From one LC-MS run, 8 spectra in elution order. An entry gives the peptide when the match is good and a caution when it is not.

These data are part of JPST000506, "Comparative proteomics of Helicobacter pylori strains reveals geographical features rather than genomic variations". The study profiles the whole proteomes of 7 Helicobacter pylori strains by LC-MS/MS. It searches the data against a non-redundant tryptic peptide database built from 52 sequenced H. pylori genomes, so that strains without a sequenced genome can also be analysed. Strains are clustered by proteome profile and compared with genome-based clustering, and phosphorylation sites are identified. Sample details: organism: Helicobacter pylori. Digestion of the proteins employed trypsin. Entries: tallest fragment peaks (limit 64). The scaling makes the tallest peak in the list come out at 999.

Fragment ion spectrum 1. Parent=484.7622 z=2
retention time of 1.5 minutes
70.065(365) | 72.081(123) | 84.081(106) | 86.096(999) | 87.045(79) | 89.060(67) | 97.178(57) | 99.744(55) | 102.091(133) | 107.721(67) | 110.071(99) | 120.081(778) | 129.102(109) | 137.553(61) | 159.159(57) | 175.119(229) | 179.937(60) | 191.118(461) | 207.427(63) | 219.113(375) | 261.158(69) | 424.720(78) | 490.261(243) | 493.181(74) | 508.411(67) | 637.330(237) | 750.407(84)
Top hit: AFLFLSDR
Probability correct: 0.80
Next best: n/a
Peak assignments: immonium L/I = 86.10, immonium F = 120.08, y1 = 175.12, a2 = 191.12, b2 = 219.11, int. FL = 261.16, y4 = 490.26, y5 = 637.33, y6 = 750.41

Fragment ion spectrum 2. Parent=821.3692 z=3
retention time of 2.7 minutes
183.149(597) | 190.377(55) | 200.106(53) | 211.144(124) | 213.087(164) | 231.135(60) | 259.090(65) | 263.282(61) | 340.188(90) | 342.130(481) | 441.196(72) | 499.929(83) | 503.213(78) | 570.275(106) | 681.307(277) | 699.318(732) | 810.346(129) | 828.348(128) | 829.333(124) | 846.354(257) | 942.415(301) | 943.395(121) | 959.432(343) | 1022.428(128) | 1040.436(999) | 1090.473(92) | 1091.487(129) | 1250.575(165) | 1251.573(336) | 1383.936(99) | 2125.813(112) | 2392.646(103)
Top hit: none found

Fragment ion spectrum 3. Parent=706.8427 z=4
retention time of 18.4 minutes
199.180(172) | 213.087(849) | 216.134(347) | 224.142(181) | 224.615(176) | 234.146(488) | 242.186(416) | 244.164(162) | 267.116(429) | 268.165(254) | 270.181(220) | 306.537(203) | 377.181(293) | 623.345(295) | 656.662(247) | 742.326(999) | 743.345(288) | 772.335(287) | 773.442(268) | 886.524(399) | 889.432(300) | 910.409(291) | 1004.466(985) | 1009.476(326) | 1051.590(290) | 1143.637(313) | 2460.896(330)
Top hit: no confident match

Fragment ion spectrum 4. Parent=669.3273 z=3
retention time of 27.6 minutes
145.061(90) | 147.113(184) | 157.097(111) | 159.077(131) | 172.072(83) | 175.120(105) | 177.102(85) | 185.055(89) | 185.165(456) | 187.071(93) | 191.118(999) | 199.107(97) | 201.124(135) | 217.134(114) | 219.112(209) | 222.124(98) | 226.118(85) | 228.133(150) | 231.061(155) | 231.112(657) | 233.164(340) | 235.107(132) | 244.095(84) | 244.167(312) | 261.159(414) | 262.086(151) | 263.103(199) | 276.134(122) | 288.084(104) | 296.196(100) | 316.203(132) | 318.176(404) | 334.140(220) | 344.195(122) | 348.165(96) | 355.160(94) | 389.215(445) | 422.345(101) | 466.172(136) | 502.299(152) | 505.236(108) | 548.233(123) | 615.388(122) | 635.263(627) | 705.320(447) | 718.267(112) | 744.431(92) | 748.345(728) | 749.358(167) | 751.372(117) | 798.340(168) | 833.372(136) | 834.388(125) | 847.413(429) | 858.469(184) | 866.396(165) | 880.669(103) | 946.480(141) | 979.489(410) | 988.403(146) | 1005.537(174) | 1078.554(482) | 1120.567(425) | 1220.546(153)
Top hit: no reliable match

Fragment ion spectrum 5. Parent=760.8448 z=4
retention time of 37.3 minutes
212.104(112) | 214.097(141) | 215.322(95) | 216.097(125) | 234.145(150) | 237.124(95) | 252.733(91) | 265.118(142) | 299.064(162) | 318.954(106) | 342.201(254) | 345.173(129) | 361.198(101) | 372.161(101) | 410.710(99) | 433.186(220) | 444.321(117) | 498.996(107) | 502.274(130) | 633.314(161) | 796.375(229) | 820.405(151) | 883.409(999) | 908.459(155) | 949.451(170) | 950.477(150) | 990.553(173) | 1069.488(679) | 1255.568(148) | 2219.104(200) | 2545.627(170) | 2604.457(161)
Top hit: no confident match

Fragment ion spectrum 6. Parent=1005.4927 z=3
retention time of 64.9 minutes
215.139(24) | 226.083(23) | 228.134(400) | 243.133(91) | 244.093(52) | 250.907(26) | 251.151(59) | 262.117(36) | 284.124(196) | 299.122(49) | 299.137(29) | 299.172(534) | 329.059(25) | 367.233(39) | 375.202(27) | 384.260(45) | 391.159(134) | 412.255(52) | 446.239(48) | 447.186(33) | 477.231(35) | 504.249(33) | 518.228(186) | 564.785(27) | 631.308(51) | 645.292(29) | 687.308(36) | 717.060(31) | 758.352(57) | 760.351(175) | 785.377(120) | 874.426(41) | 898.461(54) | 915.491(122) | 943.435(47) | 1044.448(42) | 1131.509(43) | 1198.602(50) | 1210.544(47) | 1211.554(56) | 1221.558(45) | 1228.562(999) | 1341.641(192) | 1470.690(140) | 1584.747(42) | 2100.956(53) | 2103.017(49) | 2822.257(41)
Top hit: not identified

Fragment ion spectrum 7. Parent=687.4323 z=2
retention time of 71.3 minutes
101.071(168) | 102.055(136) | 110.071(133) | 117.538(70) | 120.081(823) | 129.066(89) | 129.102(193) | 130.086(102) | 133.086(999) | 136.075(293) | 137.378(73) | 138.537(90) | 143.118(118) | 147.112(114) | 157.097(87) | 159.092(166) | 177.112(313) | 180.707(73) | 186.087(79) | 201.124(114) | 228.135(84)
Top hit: none found

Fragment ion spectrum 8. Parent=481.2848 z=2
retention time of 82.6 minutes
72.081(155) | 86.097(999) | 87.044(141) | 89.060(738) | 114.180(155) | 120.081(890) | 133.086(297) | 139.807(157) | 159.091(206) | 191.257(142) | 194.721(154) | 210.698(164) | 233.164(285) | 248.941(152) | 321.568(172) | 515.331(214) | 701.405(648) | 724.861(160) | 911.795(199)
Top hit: FLWGLLGR
Probability correct: 0.45
Next best: FLWGILGR, probability 0.45
The sequence fits with Ile and with Leu.
Peak assignments (top candidate): immonium L/I = 86.10, immonium F = 120.08, immonium W = 159.09, a2 = 233.16, y5 = 515.33, y6 = 701.41